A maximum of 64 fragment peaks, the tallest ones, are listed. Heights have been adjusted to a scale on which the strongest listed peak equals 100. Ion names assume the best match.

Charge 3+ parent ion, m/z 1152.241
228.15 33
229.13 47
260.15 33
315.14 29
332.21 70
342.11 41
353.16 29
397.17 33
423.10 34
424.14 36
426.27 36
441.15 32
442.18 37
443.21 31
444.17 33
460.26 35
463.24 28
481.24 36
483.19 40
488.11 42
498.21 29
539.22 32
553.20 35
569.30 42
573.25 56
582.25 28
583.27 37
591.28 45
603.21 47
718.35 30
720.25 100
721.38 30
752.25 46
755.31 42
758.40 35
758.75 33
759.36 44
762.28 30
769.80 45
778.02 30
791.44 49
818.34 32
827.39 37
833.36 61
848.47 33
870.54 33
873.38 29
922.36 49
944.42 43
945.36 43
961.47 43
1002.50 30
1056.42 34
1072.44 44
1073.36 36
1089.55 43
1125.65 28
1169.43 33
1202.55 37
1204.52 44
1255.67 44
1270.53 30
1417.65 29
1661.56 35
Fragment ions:
ion	m/z
y3+ +GQK	332.21
y4+ +Q	460.26
y5+ +M	591.28
y6+ +E	720.25
y7+ +L	833.36
y8+ +Q	961.47
y8++	481.24
y9+ +Q	1089.55
y10+ +L	1202.55
y12+ +SQ	1417.65
b2+ +WK	315.14
b3+ +E	444.17
b4+ +E	573.25
b13++	791.44
b14++ +N	848.47
y4-H2O+	442.18
y6+ isotope	721.38
Leading candidate: WKEEAQQQLQAQINNLDSQLQQLEMQGQK, 99%
Modifications: none | Formula: C146H236N44O51S | Share of listed intensity explained: 31% | Bond coverage: 14 of 28 | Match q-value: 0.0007 | From protein: YlqD protein (Tery_1830, Q114I8) | Location: 24-52 | Species: Trichodesmium erythraeum | Precursor neutral mass: 3453.701 Da | Order taken from the database: W1-K2, A5-I13, N15-D17, S18-Q19, G27-K29

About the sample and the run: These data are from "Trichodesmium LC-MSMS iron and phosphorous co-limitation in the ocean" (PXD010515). Material from Trichodesmium erythraeum IMS101 was analysed. Trichodesmium erythraeum IMS101 was grown under replete, iron-limited, phosphorus-limited and Fe/P co-limited conditions. Cell lines had been selected under 380 or 750 ppm CO2 for about 7 years. The study compares label-free proteomes across nutrient and CO2 treatments with three biological replicates each. Sample details: strain: IMS101. Proteins were digested with trypsin. Mass spectrometer used: Orbitrap Fusion. Fragments were measured at unit resolution, so match them within 0.5 m/z.